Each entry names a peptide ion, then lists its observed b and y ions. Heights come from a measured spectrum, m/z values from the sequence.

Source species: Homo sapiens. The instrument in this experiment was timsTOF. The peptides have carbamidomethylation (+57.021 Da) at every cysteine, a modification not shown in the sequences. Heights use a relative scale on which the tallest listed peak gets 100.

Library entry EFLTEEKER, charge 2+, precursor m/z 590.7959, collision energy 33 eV
BEGIN PEAKS
(277.118 64) (b2)
(304.162 66) (y2)
(390.202 87) (b3)
(432.257 98) (y3)
(561.299 46) (y4)
(690.342 100) (y5)
(791.389 80) (y6)
(904.473 43) (y7)
(1051.542 18) (y8)
END PEAKS

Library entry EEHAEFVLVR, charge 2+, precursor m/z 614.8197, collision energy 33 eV
BEGIN PEAKS
(274.187 63) (y2)
(387.271 55) (y3)
(396.151 99) (b3)
(467.188 46) (b4)
(486.340 91) (y4)
(596.231 85) (b5)
(633.408 80) (y5)
(743.299 49) (b6)
(762.451 78) (y6)
(833.488 100) (y7)
(842.368 37) (b7)
(955.452 95) (b8)
(970.547 29) (y8)
(1054.520 62) (b9)
END PEAKS

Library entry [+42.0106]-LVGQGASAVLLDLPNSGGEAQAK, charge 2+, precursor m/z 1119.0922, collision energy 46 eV
BEGIN PEAKS
(218.150 49) (y2)
(346.208 100) (y3)
(417.246 57) (y4)
(440.250 35) (b4)
(497.272 65) (b5)
(568.309 29) (b6)
(655.341 61) (b7)
(660.331 65) (y7)
(726.378 40) (b8)
(747.363 40) (y8)
(825.446 54) (b9)
(938.531 40) (b10)
(958.459 76) (y10)
(1051.615 35) (b11)
(1071.543 65) (y11)
(1166.642 94) (b12)
(1186.570 63) (y12)
(1279.726 54) (b13)
(1299.654 45) (y13)
(1412.738 44) (y14)
(1511.806 38) (y15)
(1577.853 30) (b16)
(1582.844 48) (y16)
(1669.875 34) (y17)
END PEAKS

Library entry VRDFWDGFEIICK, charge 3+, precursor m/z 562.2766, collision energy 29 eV
BEGIN PEAKS
(307.143 54) (y2)
(352.679 71) (b5++)
(371.204 52) (b3)
(405.215 54) (y6++)
(420.228 100) (y3)
(512.238 63) (b8++)
(518.272 40) (b4)
(533.312 61) (y4)
(576.759 28) (b9++)
(662.354 95) (y5)
(704.352 56) (b5)
(809.423 36) (y6)
(819.378 35) (b6)
(866.444 96) (y7)
(876.400 35) (b7)
(981.471 32) (y8)
(1023.468 37) (b8)
(1152.511 69) (b9)
END PEAKS

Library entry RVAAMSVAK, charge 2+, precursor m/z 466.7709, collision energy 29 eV
BEGIN PEAKS
(218.150 27) (y2)
(317.218 21) (y3)
(327.214 35) (b3)
(398.251 49) (b4)
(404.250 10) (y4)
(529.292 11) (b5)
(535.291 28) (y5)
(606.328 34) (y6)
(616.324 83) (b6)
(677.365 21) (y7)
(715.392 100) (b7)
(776.433 24) (y8)
(786.429 60) (b8)
END PEAKS

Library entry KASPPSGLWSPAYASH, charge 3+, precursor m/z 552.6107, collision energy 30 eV
BEGIN PEAKS
(314.146 34) (y3)
(477.209 39) (y4)
(481.277 58) (b5)
(506.267 100) (b10++)
(645.299 60) (y6)
(732.331 24) (y7)
(738.414 38) (b8)
(1011.526 41) (b10)
END PEAKS

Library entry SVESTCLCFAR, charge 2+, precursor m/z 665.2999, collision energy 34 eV
BEGIN PEAKS
(246.156 42) (y2)
(316.150 17) (b3)
(393.224 18) (y3)
(403.182 37) (b4)
(553.255 37) (y4)
(666.339 56) (y5)
(777.345 27) (b7)
(826.370 28) (y6)
(927.418 31) (y7)
(1014.450 100) (y8)
(1143.492 22) (y9)
END PEAKS

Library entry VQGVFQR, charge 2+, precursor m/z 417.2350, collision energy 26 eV
BEGIN PEAKS
(228.134 26) (b2)
(285.156 14) (b3)
(303.178 19) (y2)
(384.224 11) (b4)
(450.246 26) (y3)
(531.293 22) (b5)
(549.314 32) (y4)
(606.336 100) (y5)
(659.351 13) (b6)
(734.394 62) (y6)
END PEAKS

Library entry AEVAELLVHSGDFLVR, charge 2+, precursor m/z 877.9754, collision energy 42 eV
BEGIN PEAKS
(274.187 32) (y2)
(300.155 50) (b3)
(371.193 37) (b4)
(387.271 39) (y3)
(500.235 33) (b5)
(534.340 100) (y4)
(613.319 73) (b6)
(649.367 56) (y5)
(706.388 35) (y6)
(726.403 50) (b7)
(793.420 42) (y7)
(825.472 54) (b8)
(930.479 96) (y8)
(962.531 50) (b9)
(1029.548 65) (y9)
(1049.563 34) (b10)
(1142.632 47) (y10)
(1368.679 25) (b13)
(1384.758 40) (y12)
(1455.795 16) (y13)
END PEAKS

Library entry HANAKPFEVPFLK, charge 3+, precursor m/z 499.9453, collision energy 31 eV
BEGIN PEAKS
(209.103 51) (b2)
(260.197 25) (y2)
(310.169 62) (b6++)
(323.146 34) (b3)
(394.183 33) (b4)
(407.265 41) (y3)
(448.225 100) (b8++)
(488.779 80) (y8++)
(497.759 37) (b9++)
(504.318 51) (y4)
(522.278 62) (b5)
(546.285 73) (b10++)
(552.826 51) (y9++)
(603.386 83) (y5)
(619.331 42) (b6)
(619.819 56) (b11++)
(645.366 35) (y11++)
(676.362 39) (b12++)
(680.885 27) (y12++)
(732.429 29) (y6)
(766.399 64) (b7)
(879.497 56) (y7)
(895.442 28) (b8)
(976.550 44) (y8)
(994.510 59) (b9)
END PEAKS

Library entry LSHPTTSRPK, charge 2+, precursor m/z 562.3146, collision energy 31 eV
BEGIN PEAKS
(338.182 100) (b3)
(536.283 62) (b5)
(588.346 18) (y5)
(637.330 24) (b6)
(689.394 41) (y6)
(786.447 83) (y7)
(880.464 21) (b8)
(923.506 55) (y8)
(977.516 34) (b9)
END PEAKS

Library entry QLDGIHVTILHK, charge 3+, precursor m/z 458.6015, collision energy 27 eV
BEGIN PEAKS
(284.172 92) (y2)
(397.256 54) (y3)
(424.261 81) (y7++)
(509.314 33) (y9++)
(510.340 67) (y4)
(566.827 90) (y10++)
(611.388 63) (y5)
(623.369 100) (y11++)
(710.456 47) (y6)
(847.515 31) (y7)
END PEAKS

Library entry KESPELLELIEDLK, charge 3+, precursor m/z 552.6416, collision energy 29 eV
BEGIN PEAKS
(375.224 38) (y3)
(486.784 34) (y8++)
(504.266 79) (y4)
(571.272 100) (b5)
(617.350 45) (y5)
(656.374 27) (y11++)
(684.356 50) (b6)
(730.435 37) (y6)
(797.440 36) (b7)
(859.477 38) (y7)
(926.483 22) (b8)
(972.561 30) (y8)
(1039.567 11) (b9)
END PEAKS